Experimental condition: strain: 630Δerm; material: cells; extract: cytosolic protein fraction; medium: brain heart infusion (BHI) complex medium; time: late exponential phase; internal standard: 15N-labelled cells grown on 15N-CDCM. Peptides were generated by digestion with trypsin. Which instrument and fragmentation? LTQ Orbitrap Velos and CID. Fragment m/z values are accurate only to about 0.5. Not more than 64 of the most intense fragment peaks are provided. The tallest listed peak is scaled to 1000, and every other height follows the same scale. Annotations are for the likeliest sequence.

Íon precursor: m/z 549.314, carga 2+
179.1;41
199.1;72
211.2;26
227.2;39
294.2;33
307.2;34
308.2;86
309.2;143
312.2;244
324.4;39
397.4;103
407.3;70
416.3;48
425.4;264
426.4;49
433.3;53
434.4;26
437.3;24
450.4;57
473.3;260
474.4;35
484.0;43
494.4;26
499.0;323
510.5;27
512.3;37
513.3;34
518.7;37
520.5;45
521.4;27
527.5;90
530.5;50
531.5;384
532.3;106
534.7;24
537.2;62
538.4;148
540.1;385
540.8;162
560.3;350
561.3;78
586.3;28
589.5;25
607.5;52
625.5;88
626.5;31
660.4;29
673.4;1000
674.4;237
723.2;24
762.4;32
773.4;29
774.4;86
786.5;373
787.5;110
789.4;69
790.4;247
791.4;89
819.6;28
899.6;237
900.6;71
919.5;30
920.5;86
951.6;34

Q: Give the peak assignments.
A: 416.3 (y4); 473.3 (y5); 560.3 (y6); 673.4 (y7); 786.5 (y8); 899.6 (y9); 450.4 (y9^2); 499.0 (y10^2); 199.1 (b2); 312.2 (b3); 425.4 (b4); 538.4 (b5); 625.5 (b6); 951.6 (b10); 294.2 (b3-18); 407.3 (b4-18); 520.5 (b5-18); 607.5 (b6-18); 397.4 (a4); 510.5 (a5); 540.1 (precursor-18^2); 426.4 (b4 M+1); 474.4 (y5 M+1); 561.3 (y6 M+1); 626.5 (b6 M+1); 674.4 (y7 M+1); 787.5 (y8 M+1); 900.6 (y9 M+1)

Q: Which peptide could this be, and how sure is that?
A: TPLIISGPGDK
Estimated confidence: very high, 99%